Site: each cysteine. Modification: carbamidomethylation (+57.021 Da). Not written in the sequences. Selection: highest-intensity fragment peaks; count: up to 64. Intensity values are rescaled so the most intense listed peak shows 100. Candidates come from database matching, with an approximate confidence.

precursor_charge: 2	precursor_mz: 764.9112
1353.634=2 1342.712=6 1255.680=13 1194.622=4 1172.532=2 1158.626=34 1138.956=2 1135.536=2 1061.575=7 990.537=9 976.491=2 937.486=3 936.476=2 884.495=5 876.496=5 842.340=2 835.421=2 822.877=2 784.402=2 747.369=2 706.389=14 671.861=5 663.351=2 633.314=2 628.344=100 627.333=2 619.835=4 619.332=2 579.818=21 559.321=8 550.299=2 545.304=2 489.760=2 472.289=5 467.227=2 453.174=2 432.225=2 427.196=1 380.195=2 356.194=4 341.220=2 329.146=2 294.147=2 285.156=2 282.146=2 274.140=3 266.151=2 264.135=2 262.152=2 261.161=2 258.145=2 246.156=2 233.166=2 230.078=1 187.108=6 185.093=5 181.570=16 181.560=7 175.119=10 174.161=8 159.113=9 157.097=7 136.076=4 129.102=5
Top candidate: SVSPPANK(ac)FSPLSR, 99%
Share of listed intensity explained: 75%
Source protein: Conserved oligomeric Golgi complex subunit 4 (COG4, Q06096)
Position in protein: 554-567
Taxon: Saccharomyces cerevisiae
Precursor neutral mass: 1527.808 Da
Residues the ladder does not order: S1-V2, P11-L12
Peak annotations:
* 175.119 = y1+ +R
* 262.152 = y2+ +S
* 472.289 = y4+ +PL
* 559.321 = y5+ +S
* 706.389 = y6+ +F
* 876.496 = y7+ +K(ac)
* 990.537 = y8+ +N
* 1061.575 = y9+ +A
* 1158.626 = y10+ +P
* 579.818 = y10++
* 1255.680 = y11+ +P
* 628.344 = y11++
* 1342.712 = y12+ +S
* 671.861 = y12++
* 187.108 = b2+ +SV
* 274.140 = b3+ +S
* 619.835 = y11-NH3++
* 663.351 = y12-NH3++
* 159.113 = a2+
* 157.097 = internal-SP-CO
* 185.093 = internal-SP
* 264.135 = internal-SPP-H2O
* 266.151 = internal-PPA
* 282.146 = internal-SPP
* 285.156 = internal-NK(ac)
* 356.194 = internal-ANK(ac)
* 380.195 = internal-PPAN
* 432.225 = internal-NK(ac)F
* 550.299 = internal-PPANK(ac)

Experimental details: Sample species: Saccharomyces cerevisiae. The sample: material: cells; medium: medium lacking leucine and uracil. The proteins were cleaved with trypsin. Fragmentation: HCD; instrument: Orbitrap Eclipse.